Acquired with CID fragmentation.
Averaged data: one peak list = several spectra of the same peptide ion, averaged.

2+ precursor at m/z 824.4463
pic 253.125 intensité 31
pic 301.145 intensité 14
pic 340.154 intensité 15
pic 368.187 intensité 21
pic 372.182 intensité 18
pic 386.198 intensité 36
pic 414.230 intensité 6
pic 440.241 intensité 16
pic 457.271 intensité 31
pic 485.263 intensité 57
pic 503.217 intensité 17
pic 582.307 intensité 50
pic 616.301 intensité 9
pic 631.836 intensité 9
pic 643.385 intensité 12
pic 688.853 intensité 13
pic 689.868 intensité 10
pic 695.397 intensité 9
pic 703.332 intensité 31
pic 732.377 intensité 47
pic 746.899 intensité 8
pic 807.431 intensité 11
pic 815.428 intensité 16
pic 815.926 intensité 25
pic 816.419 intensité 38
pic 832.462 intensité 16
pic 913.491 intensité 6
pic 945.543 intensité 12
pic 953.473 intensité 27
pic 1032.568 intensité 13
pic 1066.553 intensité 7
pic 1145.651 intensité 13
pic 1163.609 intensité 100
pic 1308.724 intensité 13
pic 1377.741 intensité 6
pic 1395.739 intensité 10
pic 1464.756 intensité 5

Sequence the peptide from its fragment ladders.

Neutral mass 1646.878 Da (precursor m/z 824.4463, 2+).

y series, read from the C-terminus, beginning at water plus a proton (19.018):
y2 253.125: +234.107 = perhaps A + Y, or F + S, or H + P (order unknown)
y3 340.154: +87.029 = S
y4 503.217: +163.063 = Y
y5 616.301: +113.084 = L/I
y6 703.332: +87.031 = S
y7 816.419: +113.087 = L/I
y8 953.473: +137.054 = H
y9 1066.553: +113.080 = L/I
y10 1163.609: +97.056 = P
Step from the last y ion to MH+: 484.28 = a gap, left open

b-ion ladder, read starting at the N-terminus, from a single proton (1.007):
b? 386.198: +385.191 = a gap, left open
b? 485.263: +99.065 = V
b? 582.307: +97.044 = P
b? 695.397: +113.090 = L/I
b? 832.462: +137.065 = H
b? 945.543: +113.081 = L/I
b? 1032.568: +87.025 = S
b? 1145.651: +113.083 = L/I
b? 1308.724: +163.073 = Y
b? 1395.739: +87.015 = S
The gap from the last b ion to the whole peptide (MH+, less water) is 234.14, which corresponds to a gap, left open

Combined: [385.191 Da]VPLHLSLYS[234.107 Da]. These steps give only the mass of each gap. I and L are not distinguished.

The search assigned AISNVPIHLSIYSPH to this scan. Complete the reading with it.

The gap of 385.191 is AISN, calculated 385.196.
The gap of 234.107 is PH, calculated 234.112.
Calculated mass 1646.878 Da; observed 1646.878 Da.

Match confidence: confident
Assignments: 1163.609 y10 | 485.263 b5 | 582.307 b6 | 732.377 y13^2 | 816.419 y7 | 386.198 b4 | 253.125 y2 | 703.332 y6 | 457.271 a5 | 953.473 y8 | 815.926 parent-17^2 | 368.187 b4-18 | 503.217 y4 | 815.428 parent-18^2 | 832.462 b8 | 340.154 y3 | 301.145 int. SNV | 1032.568 b10 | 1308.724 b12 | 1145.651 b11 | 688.853 y12^2 | 945.543 b9 | 1395.739 b13 | 689.868 b13-17^2 | 616.301 y5 | 631.836 y11^2 | 695.397 b7 | 746.899 b14^2 | 1066.553 y9 | 1377.741 b13-18 | 414.230 int. ISNV